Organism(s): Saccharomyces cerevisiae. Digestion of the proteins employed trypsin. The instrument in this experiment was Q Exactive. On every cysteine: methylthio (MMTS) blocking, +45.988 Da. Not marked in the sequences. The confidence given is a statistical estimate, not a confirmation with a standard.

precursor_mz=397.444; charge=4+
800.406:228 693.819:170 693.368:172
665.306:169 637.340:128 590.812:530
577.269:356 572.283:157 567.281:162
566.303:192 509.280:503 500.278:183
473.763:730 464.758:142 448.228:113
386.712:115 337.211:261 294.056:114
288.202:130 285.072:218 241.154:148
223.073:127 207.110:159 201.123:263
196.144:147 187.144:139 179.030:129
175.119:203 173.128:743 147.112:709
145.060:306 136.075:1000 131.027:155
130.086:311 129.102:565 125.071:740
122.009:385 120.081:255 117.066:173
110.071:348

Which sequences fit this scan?
LSGCYAPRPSAGPHK [0.99]

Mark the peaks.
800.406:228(unassigned) 693.819:170(y13++) 693.368:172(y7)
665.306:169(y12++) 637.340:128(unassigned) 590.812:530(y11++)
577.269:356(unassigned) 572.283:157(unassigned) 567.281:162(unassigned)
566.303:192(internal PRPSAG) 509.280:503(y5) 500.278:183(y10-H2O++)
473.763:730(y9++) 464.758:142(y9-H2O++) 448.228:113(unassigned)
386.712:115(unassigned) 337.211:261(unassigned) 294.056:114(internal SGC)
288.202:130(unassigned) 285.072:218(unassigned) 241.154:148(unassigned)
223.073:127(unassigned) 207.110:159(unassigned) 201.123:263(b2)
196.144:147(unassigned) 187.144:139(unassigned) 179.030:129(unassigned)
175.119:203(unassigned) 173.128:743(a2) 147.112:709(y1)
145.060:306(internal SG) 136.075:1000(imm(Y)) 131.027:155(unassigned)
130.086:311(y1-NH3) 129.102:565(y1-H2O) 125.071:740(unassigned)
122.009:385(unassigned) 120.081:255(unassigned) 117.066:173(internal SG-CO)
110.071:348(imm(H))

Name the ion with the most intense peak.
The m/z 136.075 peak is imm(Y), meaning the immonium ion of tyrosine.

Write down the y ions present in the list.
y1, y5, y7, y9, y11, y12 and y13.